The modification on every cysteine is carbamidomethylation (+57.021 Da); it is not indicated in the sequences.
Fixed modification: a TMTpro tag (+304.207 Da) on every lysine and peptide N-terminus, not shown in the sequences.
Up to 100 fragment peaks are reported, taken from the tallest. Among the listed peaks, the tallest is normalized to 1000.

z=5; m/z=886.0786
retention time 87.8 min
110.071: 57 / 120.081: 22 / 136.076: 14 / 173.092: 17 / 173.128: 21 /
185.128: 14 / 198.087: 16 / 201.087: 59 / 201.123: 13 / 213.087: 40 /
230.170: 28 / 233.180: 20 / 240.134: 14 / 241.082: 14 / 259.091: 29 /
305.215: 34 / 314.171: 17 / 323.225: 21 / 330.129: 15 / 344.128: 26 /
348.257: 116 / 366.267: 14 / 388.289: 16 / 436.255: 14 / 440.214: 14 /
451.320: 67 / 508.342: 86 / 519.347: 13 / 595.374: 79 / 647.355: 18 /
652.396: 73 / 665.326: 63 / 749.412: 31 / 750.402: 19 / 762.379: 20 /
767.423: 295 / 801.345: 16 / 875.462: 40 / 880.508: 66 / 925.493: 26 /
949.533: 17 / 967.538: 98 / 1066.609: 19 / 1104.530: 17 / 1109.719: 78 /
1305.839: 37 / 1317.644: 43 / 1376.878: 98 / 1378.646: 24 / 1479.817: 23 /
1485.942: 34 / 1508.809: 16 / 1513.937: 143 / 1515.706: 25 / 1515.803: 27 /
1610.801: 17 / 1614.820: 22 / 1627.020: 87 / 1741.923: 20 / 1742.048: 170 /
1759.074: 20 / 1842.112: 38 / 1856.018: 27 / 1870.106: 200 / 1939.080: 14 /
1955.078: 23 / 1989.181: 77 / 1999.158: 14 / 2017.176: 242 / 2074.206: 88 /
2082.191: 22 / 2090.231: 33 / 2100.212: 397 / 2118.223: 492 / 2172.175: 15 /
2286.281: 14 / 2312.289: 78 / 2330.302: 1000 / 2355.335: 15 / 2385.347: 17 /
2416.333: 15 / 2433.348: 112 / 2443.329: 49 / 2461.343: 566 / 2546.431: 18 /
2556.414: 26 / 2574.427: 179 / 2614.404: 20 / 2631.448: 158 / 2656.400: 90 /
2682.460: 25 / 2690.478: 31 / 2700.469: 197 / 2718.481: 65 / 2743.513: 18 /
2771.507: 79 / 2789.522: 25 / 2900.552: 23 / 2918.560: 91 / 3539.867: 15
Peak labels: y_1 451.320, y_2 508.342, y_3 595.374, y_4 652.396, y_5 767.423, y_6 880.508, y_7 967.538, y_8 1066.609, y_12 1508.809, y_28^2 1610.801, b_2 519.347, b_5 1109.719, b_7 1305.839, b_8 1376.878, b_9 1513.937, b_10 1627.020, b_11 1742.048, b_12 1870.106, b_13 2017.176, b_14 2118.223, b_16 2330.302, b_17 2461.343, b_18 2574.427, b_19 2631.448, b_20 2718.481, b_21 2789.522, b_22 2918.560, y_5-H2O 749.412, y_5-NH3 750.402, y_7-H2O 949.533, b_13-H2O 1999.158, b_14-H2O 2100.212, b_16-H2O 2312.289, b_17-H2O 2443.329, b_18-H2O 2556.414, b_19-NH3 2614.404, b_20-H2O 2700.469, b_21-H2O 2771.507, b_22-H2O 2900.552, a_9 1485.942, a_12 1842.112, a_13 1989.181, a_14 2090.231, a_17 2433.348, a_18 2546.431, a_20 2690.478, internal AE-CO 173.092, internal SL-CO 173.128, internal LA 185.128, internal AE 201.087, internal SL 201.123, internal PD 213.087, internal EE-H2O 241.082, internal EE 259.091, internal AEL 314.171, internal AEE 330.129, internal PDM 344.128, H immonium 110.071, F immonium 120.081, whole tag 305.215
Possible identities: {"TIGTKPVAHIDQFTPDMLGSAELAEEVSLN(+0.98)GSGK": 0.99}
Bond coverage: 26 of 33 | Species: Rattus norvegicus | Measured neutral mass: 4425.357 Da | Order not fixed by the main ion series: T1-I2, G3-K5, P15-D16, L23-E26

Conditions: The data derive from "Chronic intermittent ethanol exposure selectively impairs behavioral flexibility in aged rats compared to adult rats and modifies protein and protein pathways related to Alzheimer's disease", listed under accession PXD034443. The sample originates from Rattus norvegicus. The sample: material: hippocampus; time: aged (70 weeks old at start); tmt mix: ethanol gavage and water gavage rats; fraction: 3. The proteins underwent trypsin digestion. Measurements were performed with Q Exactive HF as the instrument.